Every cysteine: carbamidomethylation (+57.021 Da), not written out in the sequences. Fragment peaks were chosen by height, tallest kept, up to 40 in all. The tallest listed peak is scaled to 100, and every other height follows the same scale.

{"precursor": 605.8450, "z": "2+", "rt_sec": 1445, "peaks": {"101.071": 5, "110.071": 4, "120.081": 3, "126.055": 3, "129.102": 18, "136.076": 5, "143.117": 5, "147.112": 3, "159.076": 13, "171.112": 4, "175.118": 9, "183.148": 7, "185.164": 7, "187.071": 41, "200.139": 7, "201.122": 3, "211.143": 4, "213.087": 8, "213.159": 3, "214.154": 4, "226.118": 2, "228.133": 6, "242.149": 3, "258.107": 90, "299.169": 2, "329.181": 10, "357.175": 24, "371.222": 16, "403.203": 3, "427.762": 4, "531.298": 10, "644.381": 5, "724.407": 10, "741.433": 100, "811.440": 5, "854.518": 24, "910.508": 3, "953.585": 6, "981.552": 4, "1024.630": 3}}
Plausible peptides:
  DAAVIPIKNNR [confident, 99%]
Modifications: none; Formula: C52H91N17O16; Monoisotopic mass: 1209.6830 Da; Error: -6.2 ppm; Matched intensity: 82%; Bond coverage: 8 of 10; From protein: Prolactin-inducible protein (PIP, P12273); Protein positions: 126-136; Measured neutral mass: 1209.675 Da; Order not shown by the fragments: D1-A2
Peak identities: y6 = 741.433, b3 = 258.107, b2 = 187.071, b4 = 357.175, y7 = 854.518, y6^2+ = 371.222, a2 = 159.076, y6-NH3 = 724.407, a4 = 329.181, y4 = 531.298, y1 = 175.118, IP-CO internal = 183.148, VI-CO internal = 185.164, y8 = 953.585, y5 = 644.381, AV-CO internal = 143.117, IP internal = 211.143, AV internal = 171.112, y7^2+ = 427.762, y3 = 403.203, AAV internal = 242.149, VI internal = 213.159, y9 = 1024.630

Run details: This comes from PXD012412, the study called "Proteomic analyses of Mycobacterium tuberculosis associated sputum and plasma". The study covers Mycobacterium tuberculosis and Homo sapiens. Enzyme used for proteolysis: trypsin. Spectra from Q Exactive, fragmentation method HCD.